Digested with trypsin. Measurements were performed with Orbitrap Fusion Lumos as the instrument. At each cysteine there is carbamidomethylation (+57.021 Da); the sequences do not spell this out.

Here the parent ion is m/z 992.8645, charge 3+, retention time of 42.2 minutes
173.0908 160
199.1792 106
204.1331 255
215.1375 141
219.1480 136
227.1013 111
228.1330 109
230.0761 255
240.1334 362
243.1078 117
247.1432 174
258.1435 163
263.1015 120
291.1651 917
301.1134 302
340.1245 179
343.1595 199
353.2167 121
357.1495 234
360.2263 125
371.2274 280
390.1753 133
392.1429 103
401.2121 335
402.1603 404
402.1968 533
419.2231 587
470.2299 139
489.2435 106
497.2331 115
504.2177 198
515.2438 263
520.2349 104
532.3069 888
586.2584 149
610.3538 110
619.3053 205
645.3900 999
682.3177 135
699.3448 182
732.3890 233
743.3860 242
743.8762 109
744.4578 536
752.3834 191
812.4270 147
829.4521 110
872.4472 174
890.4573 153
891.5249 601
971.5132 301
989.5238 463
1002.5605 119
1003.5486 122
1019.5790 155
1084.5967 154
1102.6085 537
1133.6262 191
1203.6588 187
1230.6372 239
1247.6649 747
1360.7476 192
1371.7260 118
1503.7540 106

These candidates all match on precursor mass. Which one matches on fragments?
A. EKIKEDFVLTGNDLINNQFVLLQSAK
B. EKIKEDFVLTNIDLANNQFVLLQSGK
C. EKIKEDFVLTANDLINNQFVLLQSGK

It's C: EKIKEDFVLTANDLINNQFVLLQSGK. Per candidate, the matched b and y ions number 7 for A, 17 for B and 20 for C.

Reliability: 99%
Labelled peaks: 204.13 (y2), 291.17 (y3), 419.22 (y4), 532.31 (y5), 645.39 (y6), 744.46 (y7), 891.52 (y8), 1019.58 (y9), 1133.63 (y10), 1247.66 (y11), 1360.75 (y12), 258.14 (b2), 371.23 (b3), 743.39 (b6), 890.46 (b7), 989.52 (b8), 1102.61 (b9), 1203.66 (b10), 1503.75 (b13), 752.38 (b13(2+)), 401.21 (y4-18), 402.20 (y4-17), 1002.56 (y9-17), 1230.64 (y11-17), 240.13 (b2-18), 353.22 (b3-18), 610.35 (b5-18), 872.45 (b7-18), 971.51 (b8-18), 1084.60 (b9-18), 743.88 (b13-17(2+)), 173.09 (int(TA)), 215.14 (int(LT)), 219.15 (int(FV-28)), 228.13 (int(IN)), 230.08 (int(ND)), 243.11 (int(NQ)), 247.14 (int(FV)), 263.10 (int(DF)), 301.11 (int(AND)), 343.16 (int(NDL)), 357.15 (int(NNQ)), 360.23 (int(FVL)), 390.18 (int(NQF)), 392.14 (int(EDF)), 402.16 (int(TAND)), 470.23 (int(INNQ)), 489.24 (int(NQFV)), 504.22 (int(NNQF)), 520.23 (int(KEDF))